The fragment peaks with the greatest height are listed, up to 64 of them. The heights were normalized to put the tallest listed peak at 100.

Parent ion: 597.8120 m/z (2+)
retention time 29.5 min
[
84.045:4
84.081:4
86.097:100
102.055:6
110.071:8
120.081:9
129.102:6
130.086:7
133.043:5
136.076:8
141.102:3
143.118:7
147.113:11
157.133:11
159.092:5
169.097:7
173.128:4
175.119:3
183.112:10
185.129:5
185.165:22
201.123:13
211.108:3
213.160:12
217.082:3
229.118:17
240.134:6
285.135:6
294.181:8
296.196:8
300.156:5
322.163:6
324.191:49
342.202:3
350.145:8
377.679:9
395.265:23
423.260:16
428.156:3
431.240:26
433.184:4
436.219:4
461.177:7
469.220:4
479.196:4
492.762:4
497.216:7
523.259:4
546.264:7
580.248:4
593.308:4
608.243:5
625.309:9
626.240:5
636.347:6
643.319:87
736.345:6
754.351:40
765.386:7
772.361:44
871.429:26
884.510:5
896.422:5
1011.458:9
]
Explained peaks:
- 84.045: a1
- 84.081: Imm-K-NH3
- 86.097: Imm-L/I
- 102.055: Imm-E
- 110.071: Imm-H
- 120.081: Imm-F
- 129.102: y1-H2O
- 130.086: y1-NH3
- 147.113: y1
- 183.112: a2
- 185.165: VL-CO internal
- 201.123: VE-CO internal
- 211.108: b2
- 213.160: VL internal
- 229.118: VE internal
- 285.135: HF internal
- 294.181: y2
- 296.196: a3
- 322.163: y5(2+)
- 324.191: b3
- 342.202: LVE internal
- 350.145: PDH internal
- 377.679: y6-H2O(2+)
- 395.265: a4
- 423.260: b4
- 431.240: y3
- 436.219: y7(2+)
- 492.762: y8(2+)
- 497.216: PDHF internal
- 546.264: y4
- 625.309: y5-H2O
- 643.319: y5
- 754.351: y6-H2O
- 772.361: y6
- 871.429: y7
Leading candidate: [-17.0265]-QVLVEPDHFK [99%]
Modifications: cyclisation to pyroglutamate on the N-terminus
Elemental formula: C56H83N13O16
Precursor error: +1.1 ppm
Share of listed intensity explained: 80%
Cleavages seen: 8 of 9
From protein: Galectin-3 (LGALS3, P17931)
Protein positions: 201-210
Species: Homo sapiens
Neutral mass: 1193.609 Da

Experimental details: The sample was taken from Homo sapiens. Recorded for this sample: run type: fraction series; strain: Hep3B; material: cells; health: hepatocellular carcinoma; method: Q Exactive, data-dependent LC-MS/MS; fraction: fraction 2. Method used for fragmentation: HCD.